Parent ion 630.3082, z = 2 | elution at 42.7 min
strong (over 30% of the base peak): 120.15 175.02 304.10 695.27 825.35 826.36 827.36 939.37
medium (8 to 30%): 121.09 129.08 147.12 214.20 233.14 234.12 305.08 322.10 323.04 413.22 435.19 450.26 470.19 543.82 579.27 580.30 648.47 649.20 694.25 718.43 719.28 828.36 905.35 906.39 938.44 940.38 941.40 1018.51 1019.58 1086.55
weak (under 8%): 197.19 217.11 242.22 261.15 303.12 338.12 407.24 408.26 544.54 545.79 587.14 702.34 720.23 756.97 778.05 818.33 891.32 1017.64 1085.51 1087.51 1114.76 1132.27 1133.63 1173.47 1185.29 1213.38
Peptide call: SSFIMDEFKR [99%]
Formula: C56H86N14O17S; Calculated mass: 1258.6016 Da; Mass error: +0.2 ppm; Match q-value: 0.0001; Precursor neutral mass: 1258.602 Da
Explained peaks:
120.15: imm F
147.12: a2
175.02: b2 or y1
303.12: y2
304.10: b3-H2O
322.10: b3
407.24: a4
413.22: y6++
435.19: b4
450.26: y3
470.19: y7++
579.27: y4
694.25: y5
825.35: y6
938.44: y7
939.37: b8-H2O
940.38: b8-H2O iso1

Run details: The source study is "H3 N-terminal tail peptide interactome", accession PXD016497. In terms of species, the sample is from Xenopus laevis. Experimental condition: material: egg extract; extract: biotinylated H3.3 N-terminal tail peptide pull-down, streptavidin beads. Digestion enzyme: trypsin. Tandem mass spectra were obtained on Orbitrap Fusion by means of HCD fragmentation. Expect fragment mass errors of up to 0.5 m/z.